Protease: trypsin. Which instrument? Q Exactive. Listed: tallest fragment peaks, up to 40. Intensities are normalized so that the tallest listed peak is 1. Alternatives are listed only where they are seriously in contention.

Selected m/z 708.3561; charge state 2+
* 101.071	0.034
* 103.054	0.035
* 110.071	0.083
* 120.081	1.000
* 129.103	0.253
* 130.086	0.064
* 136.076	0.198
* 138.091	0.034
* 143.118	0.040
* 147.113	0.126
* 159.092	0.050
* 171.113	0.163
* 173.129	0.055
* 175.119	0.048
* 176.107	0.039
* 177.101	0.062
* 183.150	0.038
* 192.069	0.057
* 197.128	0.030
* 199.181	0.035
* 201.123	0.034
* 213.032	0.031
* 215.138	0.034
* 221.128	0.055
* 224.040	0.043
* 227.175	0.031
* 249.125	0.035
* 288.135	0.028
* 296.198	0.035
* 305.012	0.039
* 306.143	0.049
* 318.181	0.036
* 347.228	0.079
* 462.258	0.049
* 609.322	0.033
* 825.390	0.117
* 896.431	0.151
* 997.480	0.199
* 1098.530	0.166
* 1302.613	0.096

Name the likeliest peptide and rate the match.
IGFTTADTFDSLK - 0.99

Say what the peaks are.
- y1, 147.113
- y3, 347.228
- y4, 462.258
- y5, 609.322
- y7, 825.390
- y8, 896.431
- y9, 997.480
- y10, 1098.530
- y12, 1302.613
- b2, 171.113
- b3, 318.181
- y1-H2O, 129.103
- y1-NH3, 130.086
- a2, 143.118
- int SL-CO, 173.129
- int SL, 201.123
- int FT-CO, 221.128
- int FT, 249.125
- int GFT-H2O, 288.135
- int GFT, 306.143
- imm F, 120.081

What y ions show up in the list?
y1, y3, y4, y5, y7, y8, y9, y10 and y12.